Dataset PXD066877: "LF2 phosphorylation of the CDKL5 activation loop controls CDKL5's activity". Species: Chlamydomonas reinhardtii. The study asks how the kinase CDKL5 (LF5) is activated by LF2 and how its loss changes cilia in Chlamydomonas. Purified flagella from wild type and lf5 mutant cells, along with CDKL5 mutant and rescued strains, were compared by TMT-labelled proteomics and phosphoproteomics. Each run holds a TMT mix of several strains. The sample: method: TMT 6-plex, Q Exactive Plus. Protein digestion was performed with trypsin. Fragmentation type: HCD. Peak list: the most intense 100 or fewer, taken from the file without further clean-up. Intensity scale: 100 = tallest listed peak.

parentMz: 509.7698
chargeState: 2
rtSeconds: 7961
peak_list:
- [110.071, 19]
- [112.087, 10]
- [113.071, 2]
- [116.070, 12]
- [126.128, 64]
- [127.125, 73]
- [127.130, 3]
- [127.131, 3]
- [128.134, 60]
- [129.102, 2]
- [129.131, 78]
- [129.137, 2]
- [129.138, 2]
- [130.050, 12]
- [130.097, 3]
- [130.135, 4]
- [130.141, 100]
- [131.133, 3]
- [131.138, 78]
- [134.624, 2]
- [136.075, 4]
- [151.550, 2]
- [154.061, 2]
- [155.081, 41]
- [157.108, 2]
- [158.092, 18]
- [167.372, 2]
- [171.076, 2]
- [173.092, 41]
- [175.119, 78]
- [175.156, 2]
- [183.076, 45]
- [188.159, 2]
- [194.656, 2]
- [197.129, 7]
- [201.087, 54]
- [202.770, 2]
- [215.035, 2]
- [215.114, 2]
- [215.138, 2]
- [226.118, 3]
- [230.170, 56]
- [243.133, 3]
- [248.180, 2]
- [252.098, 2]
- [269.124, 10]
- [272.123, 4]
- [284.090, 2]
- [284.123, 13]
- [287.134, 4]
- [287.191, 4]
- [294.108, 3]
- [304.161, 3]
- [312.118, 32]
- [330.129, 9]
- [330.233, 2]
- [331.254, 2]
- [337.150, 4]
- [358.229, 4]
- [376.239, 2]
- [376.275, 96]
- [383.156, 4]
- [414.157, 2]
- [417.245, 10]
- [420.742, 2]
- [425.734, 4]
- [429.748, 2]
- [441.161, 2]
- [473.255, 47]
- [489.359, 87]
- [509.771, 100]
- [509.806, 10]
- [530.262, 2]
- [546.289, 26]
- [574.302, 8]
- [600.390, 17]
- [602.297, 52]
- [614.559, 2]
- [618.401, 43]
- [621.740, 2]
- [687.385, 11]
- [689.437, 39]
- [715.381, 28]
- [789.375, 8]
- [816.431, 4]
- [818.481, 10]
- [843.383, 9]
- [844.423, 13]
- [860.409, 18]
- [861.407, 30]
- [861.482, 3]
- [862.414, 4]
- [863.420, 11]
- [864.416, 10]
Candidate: (tmt)-GADELER [98%]
Monoisotopic mass: 1017.5294 Da
Precursor error: -4.2 ppm
Explained intensity: 55%
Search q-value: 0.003
From protein: RNA helicase (CHLRE_10g427700v5, A0A2K3D9L7)
Position in protein: 426-432
Precursor neutral mass: 1017.525 Da
Residues whose order the peaks leave open: none
Peak assignments: 112.087 (immonium R-NH3) | 126.128 (reporter ion) | 127.125 (reporter ion) | 127.130 (reporter ion) | 127.131 (reporter ion) | 128.134 (reporter ion) | 129.131 (reporter ion) | 129.137 (reporter ion) | 129.138 (reporter ion) | 130.135 (reporter ion) | 130.141 (reporter ion) | 131.133 (reporter ion) | 131.138 (reporter ion) | 157.108 (y1-H2O) | 158.092 (y1-NH3) | 175.119 (y1) | 230.170 (whole tag) | 287.134 (y2-NH3) | 287.191 (b1) | 304.161 (y2) | 330.233 (a2) | 358.229 (b2) | 417.245 (y3) | 473.255 (b3) | 509.771 (precursor^2) | 546.289 (y4) | 574.302 (a4) | 602.297 (b4) | 687.385 (a5) | 715.381 (b5) | 816.431 (a6) | 844.423 (b6)